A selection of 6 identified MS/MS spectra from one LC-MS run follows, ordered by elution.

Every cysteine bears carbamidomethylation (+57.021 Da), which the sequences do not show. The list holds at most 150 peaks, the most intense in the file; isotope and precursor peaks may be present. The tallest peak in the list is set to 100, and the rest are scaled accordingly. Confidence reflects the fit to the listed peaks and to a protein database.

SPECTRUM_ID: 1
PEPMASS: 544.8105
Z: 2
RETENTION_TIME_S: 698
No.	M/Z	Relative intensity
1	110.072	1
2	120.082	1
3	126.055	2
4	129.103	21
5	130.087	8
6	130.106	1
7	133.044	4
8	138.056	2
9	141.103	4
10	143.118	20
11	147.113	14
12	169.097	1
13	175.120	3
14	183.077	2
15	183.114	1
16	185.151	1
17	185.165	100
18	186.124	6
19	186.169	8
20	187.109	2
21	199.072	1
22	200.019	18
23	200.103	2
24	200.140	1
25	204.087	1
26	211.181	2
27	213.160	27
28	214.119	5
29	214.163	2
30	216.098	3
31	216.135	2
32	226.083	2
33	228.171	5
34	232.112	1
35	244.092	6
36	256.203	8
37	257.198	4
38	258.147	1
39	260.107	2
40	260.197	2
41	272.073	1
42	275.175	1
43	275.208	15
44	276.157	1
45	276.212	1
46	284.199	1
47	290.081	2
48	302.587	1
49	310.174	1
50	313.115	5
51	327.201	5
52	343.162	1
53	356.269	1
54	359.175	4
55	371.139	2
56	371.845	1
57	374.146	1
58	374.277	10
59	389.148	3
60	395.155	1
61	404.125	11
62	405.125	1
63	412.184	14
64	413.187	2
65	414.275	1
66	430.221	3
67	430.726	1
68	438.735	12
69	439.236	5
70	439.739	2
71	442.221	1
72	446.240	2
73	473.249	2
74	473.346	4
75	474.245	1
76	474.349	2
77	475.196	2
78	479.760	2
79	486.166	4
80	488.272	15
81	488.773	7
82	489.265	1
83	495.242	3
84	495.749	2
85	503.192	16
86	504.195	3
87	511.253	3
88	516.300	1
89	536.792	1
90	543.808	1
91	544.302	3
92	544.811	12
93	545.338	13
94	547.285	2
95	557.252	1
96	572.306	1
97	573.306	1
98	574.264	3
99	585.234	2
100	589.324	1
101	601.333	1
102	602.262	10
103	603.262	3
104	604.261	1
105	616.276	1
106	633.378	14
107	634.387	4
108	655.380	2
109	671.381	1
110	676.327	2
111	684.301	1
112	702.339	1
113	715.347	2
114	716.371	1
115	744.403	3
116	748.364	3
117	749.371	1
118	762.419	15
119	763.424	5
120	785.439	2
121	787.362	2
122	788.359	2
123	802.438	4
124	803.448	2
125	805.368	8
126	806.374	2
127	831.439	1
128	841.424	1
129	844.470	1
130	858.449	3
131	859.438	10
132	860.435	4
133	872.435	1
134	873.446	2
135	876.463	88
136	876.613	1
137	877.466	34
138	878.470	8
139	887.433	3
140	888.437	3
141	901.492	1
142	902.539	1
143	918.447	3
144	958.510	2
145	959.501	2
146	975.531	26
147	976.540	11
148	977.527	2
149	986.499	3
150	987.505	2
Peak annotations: 147.113 [y1 +K], 275.208 [y2 +K], 374.277 [y3 +V], 473.346 [y4 +V], 633.378 [y5 +C], 762.419 [y6 +E], 876.463 [y7 +N], 438.735 [y7(2+)], 975.531 [y8 +V], 488.272 [y8(2+)], 213.160 [b2 +IV], 327.201 [b3 +N], 616.276 [b5 +EC], 715.347 [b6 +V], 129.103 [y1-18], 130.087 [y1-17], 257.198 [y2-18], 356.269 [y3-18], 744.403 [y6-18], 858.449 [y7-18], 859.438 [y7-17], 430.221 [y7-17(2+)], 958.510 [y8-17], 479.760 [y8-17(2+)], 310.174 [b3-17], 185.165 [a2], 544.811 [precursor(2+)], 186.124 [int VN-28], 214.119 [int VN], 216.098 [int NE-28], 226.083 [int NE-18], 228.171 [int VK], 232.112 [int CV-28], 244.092 [int NE], 260.107 [int CV], 272.073 [int EC-18], 290.081 [int EC], 343.162 [int VNE], 359.175 [int CVV], 371.139 [int ECV-18], 389.148 [int ECV], 404.125 [int NEC], 503.192 [int VNEC], 133.044 [Imm-C(cam)], 130.106 [y1-18 isotope], 186.169 [a2 isotope], 214.163 [b2 isotope], 276.212 [y2 isotope], 405.125 [int NEC isotope], 430.726 [y7-17(2+) isotope], 439.236 [y7(2+) isotope], 439.739 [y7(2+) 2nd isotope], 474.349 [y4 isotope], 488.773 [y8(2+) isotope], 504.195 [int VNEC isotope], 763.424 [y6 isotope], 860.435 [y7-17 isotope], 877.466 [y7 isotope], 878.470 [y7 2nd isotope], 976.540 [y8 isotope]
Candidates, best first: {"IVNECVVKK": "very strong"}
Error: +0.4 ppm
Explained intensity: 71%
Bond coverage: 8 of 8
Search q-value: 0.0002
Residues whose order the peaks leave open: none

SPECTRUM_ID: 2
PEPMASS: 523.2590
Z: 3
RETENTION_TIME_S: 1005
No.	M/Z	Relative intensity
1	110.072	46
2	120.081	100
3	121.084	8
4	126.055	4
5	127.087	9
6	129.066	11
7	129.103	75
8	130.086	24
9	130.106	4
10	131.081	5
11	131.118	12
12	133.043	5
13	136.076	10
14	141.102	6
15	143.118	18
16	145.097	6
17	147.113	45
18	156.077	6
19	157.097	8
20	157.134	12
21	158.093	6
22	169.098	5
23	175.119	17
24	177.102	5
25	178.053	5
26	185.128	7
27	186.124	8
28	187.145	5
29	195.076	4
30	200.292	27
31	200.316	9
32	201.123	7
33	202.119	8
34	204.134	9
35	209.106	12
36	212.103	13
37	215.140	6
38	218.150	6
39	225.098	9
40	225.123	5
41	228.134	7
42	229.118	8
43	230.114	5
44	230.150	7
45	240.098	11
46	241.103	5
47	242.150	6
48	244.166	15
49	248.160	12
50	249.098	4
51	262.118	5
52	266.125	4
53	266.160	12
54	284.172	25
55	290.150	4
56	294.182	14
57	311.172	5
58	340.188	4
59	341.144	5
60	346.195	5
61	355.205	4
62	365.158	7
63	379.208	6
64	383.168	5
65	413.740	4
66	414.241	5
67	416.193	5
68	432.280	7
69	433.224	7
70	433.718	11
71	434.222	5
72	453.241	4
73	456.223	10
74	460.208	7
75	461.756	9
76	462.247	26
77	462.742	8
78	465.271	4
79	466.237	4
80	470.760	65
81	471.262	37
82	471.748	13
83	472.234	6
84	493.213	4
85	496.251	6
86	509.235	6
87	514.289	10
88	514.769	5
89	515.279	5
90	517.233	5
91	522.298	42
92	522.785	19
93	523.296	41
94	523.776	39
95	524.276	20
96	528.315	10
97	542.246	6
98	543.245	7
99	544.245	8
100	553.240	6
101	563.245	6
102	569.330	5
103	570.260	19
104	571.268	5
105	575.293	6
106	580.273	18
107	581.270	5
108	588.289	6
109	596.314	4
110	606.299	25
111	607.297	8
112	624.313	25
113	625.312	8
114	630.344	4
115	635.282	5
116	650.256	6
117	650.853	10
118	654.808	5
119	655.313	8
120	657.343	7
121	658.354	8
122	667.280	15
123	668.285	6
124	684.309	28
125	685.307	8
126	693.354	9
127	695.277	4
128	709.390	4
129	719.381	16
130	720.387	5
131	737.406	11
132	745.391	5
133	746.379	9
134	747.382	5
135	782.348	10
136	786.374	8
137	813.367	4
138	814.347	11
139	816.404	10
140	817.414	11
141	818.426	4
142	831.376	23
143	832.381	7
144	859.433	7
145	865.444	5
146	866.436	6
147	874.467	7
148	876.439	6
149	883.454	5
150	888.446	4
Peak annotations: 147.113 [y1 +K], 284.172 [y2 +H], 456.223 [y4 +GD], 570.260 [y5 +N], 684.309 [y6 +N], 831.376 [y7 +F], 416.193 [y7(2+)], 242.150 [b2 +IQ], 379.208 [b3 +H], 466.237 [b4 +S], 624.313 [b6 +GT], 737.406 [b7 +I], 129.103 [y1-18], 130.086 [y1-17], 266.160 [y2-18], 553.240 [y5-17], 667.280 [y6-17], 813.367 [y7-18], 814.347 [y7-17], 654.808 [y12-18(2+)], 225.123 [b2-17], 606.299 [b6-18], 719.381 [b7-18], 596.314 [a6], 383.168 [int HSGT], 110.072 [Imm-H], 120.081 [Imm-F], 121.084 [Imm-F isotope], 130.106 [y1-18 isotope], 571.268 [y5 isotope], 625.312 [b6 isotope], 655.313 [y12-18(2+) isotope], 668.285 [y6-17 isotope], 685.307 [y6 isotope], 720.387 [b7-18 isotope], 832.381 [y7 isotope]
Candidates, best first: {"IQHSGTIFNNGDHK": "very strong"}
Error: +0.8 ppm
Explained intensity: 37%
Bond coverage: 10 of 13
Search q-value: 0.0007
Residues whose order the peaks leave open: I1-Q2, G5-T6, G11-D12

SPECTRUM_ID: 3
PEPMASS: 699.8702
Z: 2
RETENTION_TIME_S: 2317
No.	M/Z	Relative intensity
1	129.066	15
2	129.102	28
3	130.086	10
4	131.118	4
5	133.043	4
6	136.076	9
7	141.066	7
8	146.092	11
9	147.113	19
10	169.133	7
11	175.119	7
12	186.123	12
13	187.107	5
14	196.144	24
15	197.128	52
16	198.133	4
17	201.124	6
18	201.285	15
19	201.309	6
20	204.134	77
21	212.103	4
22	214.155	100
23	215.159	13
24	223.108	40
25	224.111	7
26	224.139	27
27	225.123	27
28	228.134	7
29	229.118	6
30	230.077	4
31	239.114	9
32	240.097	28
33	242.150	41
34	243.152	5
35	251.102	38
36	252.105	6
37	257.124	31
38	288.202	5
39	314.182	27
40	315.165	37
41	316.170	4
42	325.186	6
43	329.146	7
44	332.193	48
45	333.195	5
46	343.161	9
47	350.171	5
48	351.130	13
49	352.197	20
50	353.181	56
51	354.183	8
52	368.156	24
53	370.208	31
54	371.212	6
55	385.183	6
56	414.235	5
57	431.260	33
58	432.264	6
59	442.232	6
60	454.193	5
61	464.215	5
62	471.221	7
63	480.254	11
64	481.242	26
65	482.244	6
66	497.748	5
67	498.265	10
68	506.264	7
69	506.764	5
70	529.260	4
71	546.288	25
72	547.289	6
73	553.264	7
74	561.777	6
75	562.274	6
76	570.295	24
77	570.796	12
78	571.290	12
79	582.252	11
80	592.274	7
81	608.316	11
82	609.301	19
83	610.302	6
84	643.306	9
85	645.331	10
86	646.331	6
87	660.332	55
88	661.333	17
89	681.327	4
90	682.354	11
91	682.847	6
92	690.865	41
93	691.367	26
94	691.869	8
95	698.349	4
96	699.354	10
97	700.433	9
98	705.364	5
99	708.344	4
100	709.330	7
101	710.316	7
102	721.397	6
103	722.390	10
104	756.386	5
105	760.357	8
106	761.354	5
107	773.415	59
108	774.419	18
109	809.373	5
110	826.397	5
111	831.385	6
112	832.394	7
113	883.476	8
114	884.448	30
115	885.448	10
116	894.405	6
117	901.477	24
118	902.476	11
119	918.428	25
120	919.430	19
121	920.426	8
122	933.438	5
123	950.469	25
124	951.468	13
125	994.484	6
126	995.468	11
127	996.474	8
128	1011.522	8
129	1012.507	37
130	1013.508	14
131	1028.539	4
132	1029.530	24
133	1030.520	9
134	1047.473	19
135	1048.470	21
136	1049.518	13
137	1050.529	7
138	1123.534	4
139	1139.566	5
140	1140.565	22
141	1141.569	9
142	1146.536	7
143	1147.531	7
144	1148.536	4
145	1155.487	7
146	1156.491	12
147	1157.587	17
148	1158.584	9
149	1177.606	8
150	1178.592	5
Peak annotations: 147.113 [y1 +K], 204.134 [y2 +G], 332.193 [y3 +Q], 431.260 [y4 +V], 546.288 [y5 +D], 660.332 [y6 +N], 773.415 [y7 +L], 901.477 [y8 +Q], 1029.530 [y9 +Q], 1157.587 [y10 +Q], 242.150 [b2 +QL], 370.208 [b3 +Q], 498.265 [b4 +Q], 129.102 [y1-18], 130.086 [y1-17], 186.123 [y2-18], 187.107 [y2-17], 314.182 [y3-18], 315.165 [y3-17], 414.235 [y4-17], 529.260 [y5-17], 643.306 [y6-17], 756.386 [y7-17], 884.448 [y8-17], 442.232 [y8-18(2+)], 1011.522 [y9-18], 1012.507 [y9-17], 506.264 [y9-18(2+)], 1140.565 [y10-17], 570.295 [y10-18(2+)], 224.139 [b2-18], 225.123 [b2-17], 352.197 [b3-18], 353.181 [b3-17], 480.254 [b4-18], 481.242 [b4-17], 608.316 [b5-18], 609.301 [b5-17], 721.397 [b6-18], 950.469 [b8-18], 1177.606 [b10-18], 214.155 [a2], 690.865 [precursor-18(2+)], 228.134 [int LN], 230.077 [int ND], 257.124 [int QQ], 329.146 [int NDV], 343.161 [int LND], 385.183 [int QQQ], 471.221 [int QLND], 215.159 [a2 isotope], 243.152 [b2 isotope], 316.170 [y3-17 isotope], 333.195 [y3 isotope], 354.183 [b3-17 isotope], 371.212 [b3 isotope], 432.264 [y4 isotope], 482.244 [b4-17 isotope], 506.764 [y9-18(2+) isotope], 547.289 [y5 isotope], 570.796 [y10-18(2+) isotope], 610.302 [b5-17 isotope], 661.333 [y6 isotope], 691.367 [precursor-18(2+) isotope], 691.869 [precursor-18(2+) 2nd isotope], 774.419 [y7 isotope], 885.448 [y8-17 isotope], 902.476 [y8 isotope], 951.468 [b8-18 isotope], 1013.508 [y9-17 isotope], 1141.569 [y10-17 isotope], 1158.584 [y10 isotope]
Candidates, best first: {"QLQQQLNDVQGK": "very strong"}
Error: -0.3 ppm
Explained intensity: 64%
Bond coverage: 10 of 11
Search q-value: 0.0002
Residues whose order the peaks leave open: Q1-L2
Probably mixed in: SYVESADNNEIR (2+), giving 175.119 [y1], 251.102 [b2], 288.202 [y2], 350.171 [b3], 645.331 [y5], 760.357 [y6], 918.428 [y8], 1047.473 [y9], 1146.536 [y10]

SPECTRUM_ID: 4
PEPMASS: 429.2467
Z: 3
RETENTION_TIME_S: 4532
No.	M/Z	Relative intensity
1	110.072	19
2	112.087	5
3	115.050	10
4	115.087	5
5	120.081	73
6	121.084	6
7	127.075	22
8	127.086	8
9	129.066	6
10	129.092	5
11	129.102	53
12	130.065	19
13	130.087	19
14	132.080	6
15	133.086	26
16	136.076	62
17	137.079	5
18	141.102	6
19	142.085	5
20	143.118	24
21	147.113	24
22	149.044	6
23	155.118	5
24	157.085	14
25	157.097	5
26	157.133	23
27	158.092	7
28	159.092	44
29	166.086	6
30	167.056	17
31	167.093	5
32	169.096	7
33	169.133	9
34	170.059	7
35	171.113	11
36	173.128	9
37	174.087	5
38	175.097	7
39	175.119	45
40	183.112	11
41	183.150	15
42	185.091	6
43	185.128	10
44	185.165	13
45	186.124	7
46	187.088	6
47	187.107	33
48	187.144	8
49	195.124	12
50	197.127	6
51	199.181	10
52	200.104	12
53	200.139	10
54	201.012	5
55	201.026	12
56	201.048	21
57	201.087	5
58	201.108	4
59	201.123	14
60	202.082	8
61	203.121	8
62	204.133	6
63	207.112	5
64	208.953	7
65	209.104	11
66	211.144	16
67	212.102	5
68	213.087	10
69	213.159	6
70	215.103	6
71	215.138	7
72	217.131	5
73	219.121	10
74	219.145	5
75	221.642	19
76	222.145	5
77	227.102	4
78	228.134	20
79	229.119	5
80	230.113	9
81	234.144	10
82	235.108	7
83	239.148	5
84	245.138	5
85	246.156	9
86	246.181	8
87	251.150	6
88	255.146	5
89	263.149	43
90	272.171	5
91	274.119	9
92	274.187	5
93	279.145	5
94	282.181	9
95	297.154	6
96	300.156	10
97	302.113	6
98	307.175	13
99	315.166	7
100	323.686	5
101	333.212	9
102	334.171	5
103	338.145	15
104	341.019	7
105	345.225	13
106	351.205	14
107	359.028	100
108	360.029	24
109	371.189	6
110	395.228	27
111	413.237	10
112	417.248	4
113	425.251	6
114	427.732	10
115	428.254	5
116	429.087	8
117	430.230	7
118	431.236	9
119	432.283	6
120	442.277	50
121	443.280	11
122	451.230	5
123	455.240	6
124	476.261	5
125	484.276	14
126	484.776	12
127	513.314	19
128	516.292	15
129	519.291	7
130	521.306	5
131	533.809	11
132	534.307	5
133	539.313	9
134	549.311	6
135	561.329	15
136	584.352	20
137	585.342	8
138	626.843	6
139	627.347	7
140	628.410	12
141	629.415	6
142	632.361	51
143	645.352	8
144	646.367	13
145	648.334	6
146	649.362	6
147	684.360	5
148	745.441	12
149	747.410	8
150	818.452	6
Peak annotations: 175.119 [y1 +R], 246.156 [y2 +A], 345.225 [y3 +V], 442.277 [y4 +P], 221.642 [y4(2+)], 513.314 [y5 +A], 584.352 [y6 +A], 747.410 [y7 +Y], 818.452 [y8 +A], 171.113 [b2 +VA], 539.313 [b6], 158.092 [y1-17], 425.251 [y4-17], 549.311 [y11-18(2+)], 521.306 [b6-18], 143.118 [a2], 112.087 [Imm-R-17], 136.076 [Imm-Y], 137.079 [Imm-Y isotope], 222.145 [y4(2+) isotope], 443.280 [y4 isotope]
Candidates, best first: {"VASPLAYAAPVAR": "very strong"}
Error: -0.6 ppm
Explained intensity: 19%
Bond coverage: 9 of 12
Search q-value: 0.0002
Residues whose order the peaks leave open: V1-A2, S3-L5

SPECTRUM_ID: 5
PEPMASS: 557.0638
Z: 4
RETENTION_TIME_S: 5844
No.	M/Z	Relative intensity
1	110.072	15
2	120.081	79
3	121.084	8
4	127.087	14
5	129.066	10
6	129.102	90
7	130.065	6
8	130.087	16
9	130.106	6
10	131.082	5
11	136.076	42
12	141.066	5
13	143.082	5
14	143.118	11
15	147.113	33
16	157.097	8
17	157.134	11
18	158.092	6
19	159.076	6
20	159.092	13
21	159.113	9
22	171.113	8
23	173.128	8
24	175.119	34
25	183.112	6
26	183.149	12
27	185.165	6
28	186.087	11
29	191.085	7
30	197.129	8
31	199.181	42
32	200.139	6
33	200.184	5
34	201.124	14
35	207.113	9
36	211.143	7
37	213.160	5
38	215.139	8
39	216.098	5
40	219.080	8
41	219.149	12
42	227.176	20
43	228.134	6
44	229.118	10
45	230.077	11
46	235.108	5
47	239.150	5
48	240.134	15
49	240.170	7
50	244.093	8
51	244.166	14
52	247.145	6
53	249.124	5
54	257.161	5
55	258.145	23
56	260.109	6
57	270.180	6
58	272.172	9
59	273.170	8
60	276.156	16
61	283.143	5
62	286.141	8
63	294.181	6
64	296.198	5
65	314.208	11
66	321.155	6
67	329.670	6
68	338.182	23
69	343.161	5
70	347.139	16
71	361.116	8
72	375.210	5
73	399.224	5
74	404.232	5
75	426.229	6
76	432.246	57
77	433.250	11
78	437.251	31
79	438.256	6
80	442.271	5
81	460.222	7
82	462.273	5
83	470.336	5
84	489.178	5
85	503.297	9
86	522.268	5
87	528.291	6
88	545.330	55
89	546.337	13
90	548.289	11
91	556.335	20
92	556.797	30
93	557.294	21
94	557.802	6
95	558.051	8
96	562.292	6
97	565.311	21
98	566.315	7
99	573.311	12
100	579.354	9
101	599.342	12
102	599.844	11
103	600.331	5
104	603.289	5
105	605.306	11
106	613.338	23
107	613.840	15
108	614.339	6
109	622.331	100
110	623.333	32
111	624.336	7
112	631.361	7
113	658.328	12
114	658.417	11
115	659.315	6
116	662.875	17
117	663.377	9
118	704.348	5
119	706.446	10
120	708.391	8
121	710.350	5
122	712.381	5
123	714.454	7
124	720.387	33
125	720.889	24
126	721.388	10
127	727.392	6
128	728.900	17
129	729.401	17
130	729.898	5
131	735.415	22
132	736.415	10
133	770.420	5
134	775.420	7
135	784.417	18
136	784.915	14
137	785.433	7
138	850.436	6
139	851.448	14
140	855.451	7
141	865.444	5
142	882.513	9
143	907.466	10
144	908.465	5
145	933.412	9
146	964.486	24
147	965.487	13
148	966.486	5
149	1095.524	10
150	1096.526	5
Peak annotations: 147.113 [y1 +K], 276.156 [y2 +E], 432.246 [y4 +GV], 545.330 [y5 +L], 273.170 [y5(2+)], 658.417 [y6 +L], 257.161 [b2 +KQ], 404.232 [b3 +F], 503.297 [b4 +V], 631.361 [b5 +Q], 528.291 [b9(2+)], 613.338 [b11(2+) +GI], 662.875 [b12(2+) +V], 720.387 [b13(2+) +D], 784.417 [b14(2+) +Q], 129.102 [y1-18], 130.087 [y1-17], 258.145 [y2-18], 239.150 [b2-18], 240.134 [b2-17], 120.081 [b2-18(2+)], 548.289 [b10-17(2+)], 775.420 [b14-18(2+)], 270.180 [int GIV], 286.141 [int GVE], 343.161 [int VDQ], 399.224 [int LGVE], 110.072 [Imm-H], 130.106 [y1-18 isotope], 433.250 [y4 isotope], 546.337 [y5 isotope], 613.840 [b11(2+) isotope], 614.339 [b11(2+) 2nd isotope], 663.377 [b12(2+) isotope], 720.889 [b13(2+) isotope], 721.388 [b13(2+) 2nd isotope], 784.915 [b14(2+) isotope]
Candidates, best first: {"KQFVQVTSHGIVDQLLGVEK": "very strong"}
Error: +2.0 ppm
Explained intensity: 36%
Bond coverage: 13 of 19
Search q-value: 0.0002
Residues whose order the peaks leave open: K1-Q2, V6-H9, G10-I11, G17-V18
Probably mixed in: IISMQMGGDLGQVYR (3+), giving 175.119 [y1], 227.176 [b2], 314.208 [b3], 338.182 [y2], 437.251 [y3], 565.311 [y4], 573.311 [b5], 622.331 [y5], 704.348 [b6], 735.415 [y6], 907.466 [y8], 964.486 [y9], 1095.524 [y10]

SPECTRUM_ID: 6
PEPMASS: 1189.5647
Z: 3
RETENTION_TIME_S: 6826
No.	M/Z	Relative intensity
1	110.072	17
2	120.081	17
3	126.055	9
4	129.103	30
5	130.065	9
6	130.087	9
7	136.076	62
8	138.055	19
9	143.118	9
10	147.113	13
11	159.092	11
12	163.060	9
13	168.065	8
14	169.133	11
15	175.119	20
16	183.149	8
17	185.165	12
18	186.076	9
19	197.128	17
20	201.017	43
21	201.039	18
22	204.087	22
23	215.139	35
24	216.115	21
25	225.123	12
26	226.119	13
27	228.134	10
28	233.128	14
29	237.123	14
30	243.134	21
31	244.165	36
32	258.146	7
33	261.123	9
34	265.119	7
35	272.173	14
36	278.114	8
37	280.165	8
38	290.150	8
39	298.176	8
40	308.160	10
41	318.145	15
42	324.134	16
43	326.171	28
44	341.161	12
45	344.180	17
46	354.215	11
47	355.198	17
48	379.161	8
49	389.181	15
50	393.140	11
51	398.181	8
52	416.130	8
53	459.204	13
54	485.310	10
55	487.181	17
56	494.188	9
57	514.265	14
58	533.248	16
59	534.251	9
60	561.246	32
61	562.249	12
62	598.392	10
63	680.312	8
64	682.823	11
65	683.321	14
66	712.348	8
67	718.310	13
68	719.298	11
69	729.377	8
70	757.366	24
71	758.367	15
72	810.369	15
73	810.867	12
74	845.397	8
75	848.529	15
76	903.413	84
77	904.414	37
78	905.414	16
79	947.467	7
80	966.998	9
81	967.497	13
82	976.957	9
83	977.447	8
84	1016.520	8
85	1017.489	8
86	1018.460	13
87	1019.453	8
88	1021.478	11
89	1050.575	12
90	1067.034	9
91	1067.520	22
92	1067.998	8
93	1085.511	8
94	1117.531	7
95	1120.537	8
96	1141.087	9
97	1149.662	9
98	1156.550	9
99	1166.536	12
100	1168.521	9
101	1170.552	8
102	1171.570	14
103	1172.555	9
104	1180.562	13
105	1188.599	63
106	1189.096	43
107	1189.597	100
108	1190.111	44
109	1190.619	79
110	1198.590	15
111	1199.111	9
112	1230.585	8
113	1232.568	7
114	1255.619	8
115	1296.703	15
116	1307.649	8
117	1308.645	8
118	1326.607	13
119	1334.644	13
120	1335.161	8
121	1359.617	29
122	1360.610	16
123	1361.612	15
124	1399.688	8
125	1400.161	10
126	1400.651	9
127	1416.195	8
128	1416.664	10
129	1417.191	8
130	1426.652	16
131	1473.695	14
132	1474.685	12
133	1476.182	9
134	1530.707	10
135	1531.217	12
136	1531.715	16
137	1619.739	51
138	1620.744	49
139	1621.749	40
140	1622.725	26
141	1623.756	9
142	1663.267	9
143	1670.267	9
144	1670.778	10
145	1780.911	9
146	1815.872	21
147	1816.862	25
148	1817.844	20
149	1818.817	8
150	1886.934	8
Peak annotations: 147.113 [y1 +K], 244.165 [y2 +P], 485.310 [y4 +LQ], 598.392 [y5 +L], 848.529 [y7 +HI], 1149.662 [y10 +VSD], 966.998 [y17(2+)], 1016.520 [y18(2+) +V], 1334.644 [y23(2+)], 1416.195 [y24(2+) +Y], 1473.695 [y25(2+) +D], 1530.707 [y26(2+) +N], 243.134 [b2 +EL], 344.180 [b3 +T], 129.103 [y1-18], 130.087 [y1-17], 354.215 [y3-18], 355.198 [y3-17], 225.123 [b2-18], 326.171 [b3-18], 718.310 [b6-18], 215.139 [a2], 379.161 [int TYN], 393.140 [int YND], 494.188 [int TYND], 110.072 [Imm-H], 120.081 [Imm-F], 136.076 [Imm-Y], 967.497 [y17(2+) isotope], 1531.217 [y26(2+) isotope], 1531.715 [y26(2+) 2nd isotope]
Candidates, best first: {"ELTYNDYCIDFTVHNDGNVFVSDHILLQPK": "strong"}
Error: -2.8 ppm
Explained intensity: 21%
Bond coverage: 14 of 29
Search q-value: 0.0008
Residues whose order the peaks leave open: E1-L2, C8-T12, H14-F20, V21-D23, H24-I25, L27-Q28

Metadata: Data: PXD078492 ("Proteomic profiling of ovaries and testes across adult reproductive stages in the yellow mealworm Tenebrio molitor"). Material from Tenebrio molitor was analysed. The sample: material: ovary; time: 1 days post-eclosion. Digestion of the proteins employed trypsin. Acquisition details: instrument Q Exactive HF, fragmentation HCD.